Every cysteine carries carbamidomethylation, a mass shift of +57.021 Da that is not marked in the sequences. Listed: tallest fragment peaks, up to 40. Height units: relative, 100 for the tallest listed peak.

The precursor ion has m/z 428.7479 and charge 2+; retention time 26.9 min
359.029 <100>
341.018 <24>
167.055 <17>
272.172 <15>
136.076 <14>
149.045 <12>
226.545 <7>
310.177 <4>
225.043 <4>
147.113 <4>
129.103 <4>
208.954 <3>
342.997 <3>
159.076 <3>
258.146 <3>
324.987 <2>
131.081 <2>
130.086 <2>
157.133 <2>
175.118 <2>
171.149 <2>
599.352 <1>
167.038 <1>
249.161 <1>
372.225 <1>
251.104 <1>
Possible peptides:
1. SAVVIDPR (90%)
Modified residues: none; Chemical formula: C37H65N11O12; Theoretical neutral mass: 855.4814 Da; Mass error: -0.2 ppm; Matched intensity: 11%; Bond coverage: 4 of 7; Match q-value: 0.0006; Precursor neutral mass: 855.481 Da
What each peak is: 175.118 (y1 +R), 272.172 (y2 +P), 599.352 (y5 +VID), 159.076 (b2 +SA), 258.146 (b3 +V), 131.081 (a2)

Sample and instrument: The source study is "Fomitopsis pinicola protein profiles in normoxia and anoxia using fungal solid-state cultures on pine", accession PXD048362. Sample origin: Fomitopsis pinicola. Digest: trypsin. Data acquired on Orbitrap Exploris 480.